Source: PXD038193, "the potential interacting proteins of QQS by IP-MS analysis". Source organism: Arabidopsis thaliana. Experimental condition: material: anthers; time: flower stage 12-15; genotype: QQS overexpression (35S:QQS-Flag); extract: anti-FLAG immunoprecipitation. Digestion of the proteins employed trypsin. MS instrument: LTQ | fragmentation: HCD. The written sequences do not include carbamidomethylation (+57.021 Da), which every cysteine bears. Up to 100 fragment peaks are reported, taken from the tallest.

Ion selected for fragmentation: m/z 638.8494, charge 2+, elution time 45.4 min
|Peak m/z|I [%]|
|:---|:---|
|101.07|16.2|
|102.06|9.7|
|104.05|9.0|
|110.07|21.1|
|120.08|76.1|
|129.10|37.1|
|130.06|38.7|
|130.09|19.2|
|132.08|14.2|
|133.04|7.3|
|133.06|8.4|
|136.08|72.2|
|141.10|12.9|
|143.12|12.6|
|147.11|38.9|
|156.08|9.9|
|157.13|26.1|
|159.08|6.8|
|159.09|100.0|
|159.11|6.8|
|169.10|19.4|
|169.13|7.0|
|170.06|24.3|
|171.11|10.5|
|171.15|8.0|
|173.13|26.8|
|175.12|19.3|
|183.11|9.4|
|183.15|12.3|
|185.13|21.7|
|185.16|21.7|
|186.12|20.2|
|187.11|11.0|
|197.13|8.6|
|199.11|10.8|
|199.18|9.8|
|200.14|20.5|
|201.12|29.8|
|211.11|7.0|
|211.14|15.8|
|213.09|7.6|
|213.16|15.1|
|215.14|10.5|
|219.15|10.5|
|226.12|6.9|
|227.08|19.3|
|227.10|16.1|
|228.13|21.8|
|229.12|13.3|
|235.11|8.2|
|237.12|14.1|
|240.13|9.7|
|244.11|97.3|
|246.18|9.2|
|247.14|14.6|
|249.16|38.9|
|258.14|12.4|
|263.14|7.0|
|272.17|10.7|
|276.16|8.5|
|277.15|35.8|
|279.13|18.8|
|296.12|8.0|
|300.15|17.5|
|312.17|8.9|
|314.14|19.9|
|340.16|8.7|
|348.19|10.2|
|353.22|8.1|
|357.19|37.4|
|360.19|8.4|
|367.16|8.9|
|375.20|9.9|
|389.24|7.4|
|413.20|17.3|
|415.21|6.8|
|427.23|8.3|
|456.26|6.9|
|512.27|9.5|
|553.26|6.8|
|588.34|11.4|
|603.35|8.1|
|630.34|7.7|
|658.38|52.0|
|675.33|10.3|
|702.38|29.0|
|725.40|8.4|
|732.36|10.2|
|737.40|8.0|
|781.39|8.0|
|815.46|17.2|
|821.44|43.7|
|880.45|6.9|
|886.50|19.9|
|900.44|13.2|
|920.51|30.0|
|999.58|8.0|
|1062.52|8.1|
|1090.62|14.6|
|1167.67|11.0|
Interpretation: WGIVYPTDVVK [very high, 99%]
Calculated monoisotopic mass: 1275.6863 Da
Precursor error: -1.6 ppm
Matched intensity: 35%
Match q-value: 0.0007
Precursor neutral mass: 1275.684 Da
Annotation:
y1-H2O 129.10
y1-NH3 130.09
imm Y 136.08
y1 147.11
imm W 159.09
b2 244.11
y2 246.18
internal PTD-H2O 296.12
internal PTD 314.14
b3 357.19
internal VYP 360.19
internal PTDV 413.20
b4 456.26
internal PTDVV 512.27
prec-NH3++ 630.34
y6 658.38
y7 821.44
y8 920.51
y10 1090.62